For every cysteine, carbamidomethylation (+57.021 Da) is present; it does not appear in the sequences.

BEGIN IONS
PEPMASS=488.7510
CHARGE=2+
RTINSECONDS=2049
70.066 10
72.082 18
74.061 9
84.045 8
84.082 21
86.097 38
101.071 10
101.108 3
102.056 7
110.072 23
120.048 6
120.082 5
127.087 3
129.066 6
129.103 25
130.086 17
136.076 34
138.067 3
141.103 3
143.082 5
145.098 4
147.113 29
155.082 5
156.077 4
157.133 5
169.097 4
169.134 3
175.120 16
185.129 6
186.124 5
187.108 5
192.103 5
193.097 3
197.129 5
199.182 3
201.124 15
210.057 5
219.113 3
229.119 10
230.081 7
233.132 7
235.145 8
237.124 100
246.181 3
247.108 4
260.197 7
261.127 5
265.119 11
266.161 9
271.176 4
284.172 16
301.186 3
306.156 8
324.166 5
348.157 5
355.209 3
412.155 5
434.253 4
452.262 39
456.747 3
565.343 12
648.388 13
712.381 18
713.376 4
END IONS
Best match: TYM(+15.99)LPAHK - 0.99
PTMs: oxidation on M3; Elemental formula: C44H69N11O12S; Error: +2.7 ppm; Share of listed intensity explained: 68%; Bond coverage: 6 of 7; Organism: Caenorhabditis elegans; Neutral mass: 975.487 Da; Residues whose order the peaks leave open: T1-Y2
Explained peaks: 70.066 is imm P, 74.061 is a1, 84.082 is imm K-17, 86.097 is imm L/I, 101.108 is imm K, 110.072 is imm H, 129.103 is y1-18, 130.086 is y1-17, 136.076 is imm Y, 141.103 is internal PA-28, 147.113 is y1, 169.097 is internal PA, 233.132 is internal M(+15.99)L-28, 237.124 is a2, 247.108 is b2-18, 261.127 is internal M(+15.99)L, 265.119 is b2, 266.161 is y2-18, 284.172 is y2, 306.156 is internal PAH, 348.157 is b3-64, 355.209 is y3, 412.155 is b3, 434.253 is y4-18, 452.262 is y4, 565.343 is y5, 648.388 is y6-64, 712.381 is y6

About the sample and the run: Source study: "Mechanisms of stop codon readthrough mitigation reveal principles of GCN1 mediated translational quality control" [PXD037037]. Species listed for the study: Caenorhabditis elegans and Homo sapiens. Proteins were subjected to digestion with trypsin. Measured on Q Exactive HF (HCD).